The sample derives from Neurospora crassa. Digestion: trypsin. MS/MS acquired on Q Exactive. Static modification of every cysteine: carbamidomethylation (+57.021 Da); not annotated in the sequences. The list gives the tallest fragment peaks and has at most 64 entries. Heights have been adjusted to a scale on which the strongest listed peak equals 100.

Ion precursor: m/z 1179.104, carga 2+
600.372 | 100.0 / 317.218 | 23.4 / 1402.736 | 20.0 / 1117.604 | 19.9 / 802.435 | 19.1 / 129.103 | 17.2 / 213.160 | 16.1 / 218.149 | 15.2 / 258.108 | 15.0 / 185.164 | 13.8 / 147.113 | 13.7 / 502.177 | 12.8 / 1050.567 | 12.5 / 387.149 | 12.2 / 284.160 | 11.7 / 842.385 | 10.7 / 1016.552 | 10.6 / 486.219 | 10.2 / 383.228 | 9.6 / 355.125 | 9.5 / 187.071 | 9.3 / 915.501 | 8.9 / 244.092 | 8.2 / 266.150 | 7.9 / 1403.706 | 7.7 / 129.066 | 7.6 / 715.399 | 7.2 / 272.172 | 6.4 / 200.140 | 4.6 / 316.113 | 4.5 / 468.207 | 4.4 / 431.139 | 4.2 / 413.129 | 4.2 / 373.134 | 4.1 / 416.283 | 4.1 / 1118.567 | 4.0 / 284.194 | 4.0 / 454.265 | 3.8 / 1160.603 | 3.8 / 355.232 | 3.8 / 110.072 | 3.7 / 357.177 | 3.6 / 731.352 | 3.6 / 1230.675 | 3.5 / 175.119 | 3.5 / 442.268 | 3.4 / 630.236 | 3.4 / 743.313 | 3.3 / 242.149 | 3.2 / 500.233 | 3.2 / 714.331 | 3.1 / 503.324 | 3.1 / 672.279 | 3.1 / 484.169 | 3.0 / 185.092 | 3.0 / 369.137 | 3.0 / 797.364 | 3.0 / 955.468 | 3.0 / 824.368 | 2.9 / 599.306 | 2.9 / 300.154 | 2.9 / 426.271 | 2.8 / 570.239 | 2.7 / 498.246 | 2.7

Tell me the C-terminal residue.
Residue: lysine (K).

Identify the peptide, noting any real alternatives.
- IVAGEEDQLGDITTLSDPSVVAK (prob. 99%)

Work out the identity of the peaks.
129.07 (internal AG), 129.10 (y1-H2O+), 147.11 (y1+), 185.09 (internal PS), 185.16 (a2+), 187.07 (internal GE), 200.14 (y2-H2O+), 213.16 (b2+), 218.15 (y2+), 242.15 (internal QL), 244.09 (internal DQ), 258.11 (internal AGE), 266.15 (internal PSV-H2O), 284.16 (internal PSV), 284.19 (b3+), 316.11 (internal GEE), 317.22 (y3+), 355.13 (internal EDQ-H2O), 357.18 (internal DQL), 373.13 (internal EDQ), 383.23 (internal PSVV), 387.15 (internal AGEE), 416.28 (y4+), 431.14 (internal GEED), 454.27 (internal PSVVA), 486.22 (internal EDQL), 502.18 (internal EEDQ), 503.32 (y5+), 599.31 (b6+), 600.37 (y6+), 714.33 (b7+), 715.40 (y7+), 802.44 (y8+), 824.37 (b8-H2O+), 842.39 (b8+), 915.50 (y9+), 955.47 (b9+), 1016.55 (y10+), 1117.60 (y11+), 1230.68 (y12+), 1402.74 (y14+)

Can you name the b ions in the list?
b2, b3, b6, b7, b8 and b9.

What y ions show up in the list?
y1, y2, y3, y4, y5, y6, y7, y8, y9, y10, y11, y12 and y14.

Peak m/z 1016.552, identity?
The ion y10+ gives the peak at m/z 1016.552; it corresponds to the last 10 residues (TLSDPSVVAK), charge 1+.